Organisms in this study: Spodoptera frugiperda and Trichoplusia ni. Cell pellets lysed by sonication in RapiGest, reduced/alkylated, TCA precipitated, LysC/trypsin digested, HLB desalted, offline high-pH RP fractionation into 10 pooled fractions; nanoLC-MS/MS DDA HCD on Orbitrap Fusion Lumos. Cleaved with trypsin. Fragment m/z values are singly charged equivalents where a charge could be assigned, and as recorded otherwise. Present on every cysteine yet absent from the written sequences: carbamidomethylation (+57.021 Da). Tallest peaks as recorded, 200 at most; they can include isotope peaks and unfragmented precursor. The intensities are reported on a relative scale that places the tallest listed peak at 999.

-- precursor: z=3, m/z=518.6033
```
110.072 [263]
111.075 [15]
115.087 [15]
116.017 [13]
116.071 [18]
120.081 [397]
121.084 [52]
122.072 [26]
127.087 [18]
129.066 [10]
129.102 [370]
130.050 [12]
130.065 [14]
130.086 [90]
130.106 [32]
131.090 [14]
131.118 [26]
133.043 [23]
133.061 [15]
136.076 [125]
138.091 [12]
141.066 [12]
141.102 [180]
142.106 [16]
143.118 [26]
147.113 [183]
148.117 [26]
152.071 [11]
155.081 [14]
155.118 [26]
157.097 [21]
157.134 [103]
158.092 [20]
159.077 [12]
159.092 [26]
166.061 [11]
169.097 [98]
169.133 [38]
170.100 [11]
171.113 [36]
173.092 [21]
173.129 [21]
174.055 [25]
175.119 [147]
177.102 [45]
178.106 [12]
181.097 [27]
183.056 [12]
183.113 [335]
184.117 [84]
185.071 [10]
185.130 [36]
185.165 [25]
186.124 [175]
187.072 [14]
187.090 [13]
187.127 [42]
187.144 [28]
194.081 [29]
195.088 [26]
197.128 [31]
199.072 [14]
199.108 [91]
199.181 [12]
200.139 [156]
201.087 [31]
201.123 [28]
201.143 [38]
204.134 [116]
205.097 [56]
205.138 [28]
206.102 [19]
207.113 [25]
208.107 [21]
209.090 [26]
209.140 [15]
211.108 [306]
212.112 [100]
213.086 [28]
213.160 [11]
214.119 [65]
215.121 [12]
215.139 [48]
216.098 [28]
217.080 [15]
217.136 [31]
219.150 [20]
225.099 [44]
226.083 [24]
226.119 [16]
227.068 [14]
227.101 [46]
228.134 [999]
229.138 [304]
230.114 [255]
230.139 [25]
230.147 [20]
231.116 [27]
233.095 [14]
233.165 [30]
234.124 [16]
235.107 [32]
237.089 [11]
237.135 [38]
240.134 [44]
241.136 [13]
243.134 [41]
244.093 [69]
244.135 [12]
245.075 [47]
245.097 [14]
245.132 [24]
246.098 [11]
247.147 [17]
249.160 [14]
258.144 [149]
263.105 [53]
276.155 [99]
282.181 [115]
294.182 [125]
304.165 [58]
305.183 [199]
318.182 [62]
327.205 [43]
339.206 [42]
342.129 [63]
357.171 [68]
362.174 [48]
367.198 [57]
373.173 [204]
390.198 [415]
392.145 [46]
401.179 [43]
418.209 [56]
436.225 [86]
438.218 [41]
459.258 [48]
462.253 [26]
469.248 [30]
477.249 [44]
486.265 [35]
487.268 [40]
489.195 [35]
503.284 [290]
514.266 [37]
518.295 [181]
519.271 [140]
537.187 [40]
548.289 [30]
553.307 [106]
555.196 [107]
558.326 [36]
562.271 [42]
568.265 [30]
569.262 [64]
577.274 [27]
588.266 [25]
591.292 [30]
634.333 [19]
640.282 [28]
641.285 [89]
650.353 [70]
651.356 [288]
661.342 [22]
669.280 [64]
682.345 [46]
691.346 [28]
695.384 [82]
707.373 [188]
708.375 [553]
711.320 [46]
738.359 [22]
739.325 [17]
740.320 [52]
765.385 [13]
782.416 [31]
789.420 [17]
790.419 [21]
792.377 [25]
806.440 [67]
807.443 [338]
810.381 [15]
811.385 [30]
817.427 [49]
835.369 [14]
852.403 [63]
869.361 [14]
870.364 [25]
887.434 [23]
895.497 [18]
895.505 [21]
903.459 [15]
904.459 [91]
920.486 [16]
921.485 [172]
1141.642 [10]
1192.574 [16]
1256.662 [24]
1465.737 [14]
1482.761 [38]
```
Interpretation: APEDFVLSHVTKPN
Chance of being right: 0.85
Molecular formula: C70H108N18O22
Monoisotopic mass: 1552.7886 Da
Mass error: -0.3 ppm
Intensity explained: 12%
Bonds covered: 11 of 13
Precursor neutral mass: 1552.788 Da
Order taken from the database: F5-V6, T11-K12
Matched peaks: 110.072 H immonium, 111.075 H immonium iso1, 120.081 F immonium, 121.084 F immonium iso1, 133.061 y1, 141.102 a2, 142.106 a2 iso1, 169.097 b2, 170.100 b2 iso1, 213.086 y2-NH3, 230.114 y2, 231.116 y2 iso1, 459.258 y4, 558.326 y5, 695.384 y6, 765.385 y7-NH3, 782.416 y7, 895.497 y8, 1141.642 y10, 1256.662 y11, 1465.737 y13-NH3, 1482.761 y13